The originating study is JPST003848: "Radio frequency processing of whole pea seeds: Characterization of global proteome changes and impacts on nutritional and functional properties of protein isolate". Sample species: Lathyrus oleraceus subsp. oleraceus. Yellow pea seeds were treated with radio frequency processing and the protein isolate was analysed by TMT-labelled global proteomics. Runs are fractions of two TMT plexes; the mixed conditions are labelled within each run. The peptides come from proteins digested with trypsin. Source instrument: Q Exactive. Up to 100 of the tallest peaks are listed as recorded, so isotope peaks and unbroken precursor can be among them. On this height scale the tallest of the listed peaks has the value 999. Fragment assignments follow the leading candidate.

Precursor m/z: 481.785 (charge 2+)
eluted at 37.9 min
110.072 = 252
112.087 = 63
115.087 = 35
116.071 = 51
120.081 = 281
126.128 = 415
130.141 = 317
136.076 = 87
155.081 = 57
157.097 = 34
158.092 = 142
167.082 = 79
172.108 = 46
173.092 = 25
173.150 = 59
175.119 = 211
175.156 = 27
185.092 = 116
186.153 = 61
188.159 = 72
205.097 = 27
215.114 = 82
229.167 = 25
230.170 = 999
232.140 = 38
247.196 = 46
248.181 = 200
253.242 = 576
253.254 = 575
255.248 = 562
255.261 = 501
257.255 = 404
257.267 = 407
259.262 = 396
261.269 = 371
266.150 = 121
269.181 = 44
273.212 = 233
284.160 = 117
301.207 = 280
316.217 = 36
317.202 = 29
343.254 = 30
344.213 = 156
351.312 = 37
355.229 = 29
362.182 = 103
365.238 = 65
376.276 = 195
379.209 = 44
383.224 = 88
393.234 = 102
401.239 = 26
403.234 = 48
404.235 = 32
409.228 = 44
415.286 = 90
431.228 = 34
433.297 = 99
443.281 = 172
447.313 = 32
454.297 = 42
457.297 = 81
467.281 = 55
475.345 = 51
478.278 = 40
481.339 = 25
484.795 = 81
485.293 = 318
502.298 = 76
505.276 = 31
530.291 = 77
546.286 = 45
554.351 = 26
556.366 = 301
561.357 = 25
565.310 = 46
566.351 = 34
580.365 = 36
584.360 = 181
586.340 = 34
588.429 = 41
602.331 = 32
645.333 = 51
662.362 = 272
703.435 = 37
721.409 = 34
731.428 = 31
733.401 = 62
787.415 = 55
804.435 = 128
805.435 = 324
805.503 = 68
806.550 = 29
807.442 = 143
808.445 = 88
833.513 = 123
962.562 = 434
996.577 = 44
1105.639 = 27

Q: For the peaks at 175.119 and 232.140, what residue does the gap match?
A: Spacing 57.021 -> glycine (G), residue mass 57.021.

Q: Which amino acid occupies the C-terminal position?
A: Arginine, symbol R.

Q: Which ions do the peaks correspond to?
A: 230.17 [tag ion], 962.56 [parent+], 126.13 [reporter], 485.29 [b3+], 130.14 [reporter], 556.37 [a4+], 120.08 [Imm-F], 301.21 [b1+], 662.36 [y6+], 273.21 [a1+], 175.12 [y1+], 584.36 [b4+], 158.09 [y1-NH3+], 362.18 [y3-NH3+], 215.11 [y2-NH3+], 457.30 [a3+], 112.09 [Imm-R-NH3], 467.28 [b3-H2O+], 645.33 [y6-NH3+], 565.31 [y5+], 379.21 [y3+], 478.28 [y4+], 232.14 [y2+], 703.44 [a5+], 566.35 [b4-H2O+], 731.43 [b5+]

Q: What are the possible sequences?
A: [+229.1629]-APSVFGR 99%

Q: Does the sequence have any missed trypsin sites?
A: The peptide contains none.

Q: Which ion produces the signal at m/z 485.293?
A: The peak at m/z 485.293 belongs to b3+, i.e. the first 3 residues (APS), charge 1+.

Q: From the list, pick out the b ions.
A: b1, b3, b4 and b5.

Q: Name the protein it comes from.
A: Uncharacterized protein (KIW84_045845, A0A9D4XJL4, Pisum sativum), residues 64 to 70.